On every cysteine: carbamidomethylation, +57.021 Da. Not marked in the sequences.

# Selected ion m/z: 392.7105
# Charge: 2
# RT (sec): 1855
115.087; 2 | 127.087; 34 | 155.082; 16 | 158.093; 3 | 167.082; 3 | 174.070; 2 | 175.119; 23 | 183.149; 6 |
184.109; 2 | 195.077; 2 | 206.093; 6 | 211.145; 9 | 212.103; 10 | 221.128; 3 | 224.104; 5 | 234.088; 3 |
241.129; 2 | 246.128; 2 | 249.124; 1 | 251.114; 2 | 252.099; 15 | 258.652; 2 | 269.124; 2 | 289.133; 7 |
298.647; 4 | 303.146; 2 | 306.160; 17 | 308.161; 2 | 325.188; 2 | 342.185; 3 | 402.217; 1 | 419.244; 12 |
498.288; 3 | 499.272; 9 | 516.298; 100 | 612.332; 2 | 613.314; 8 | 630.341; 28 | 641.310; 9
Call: GPNPLMR
Confidence in the match: confident
Protein match: 6-phosphofructo-2-kinase/fructose-2,6-bisphosphatase 3 (PFKFB3, Q16875)
Protein's organism: Homo sapiens
Observed mass: 783.406 Da
Residues the ladder does not order: G1-P2
Ions assigned: y4 (516.298); a2 (127.087); y5 (630.341); y1 (175.119); y2 (306.160); b2 (155.082); b3-NH3 (252.099); y3 (419.244); int. PN (212.103); y4-NH3 (499.272); int. PL (211.145); y5-NH3 (613.314); y2-NH3 (289.133); int. PL-CO (183.149); y1-NH3 (158.093); y4-H2O (498.288); int. PLM (342.185); int. NPL (325.188); int. PN-CO (184.109); b3 (269.124); b3-H2O (251.114); y4++ (258.652); a3 (241.129); y3-NH3 (402.217)

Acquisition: Species: Homo sapiens. Proteolysis was carried out with trypsin. Spectra were acquired by HCD fragmentation.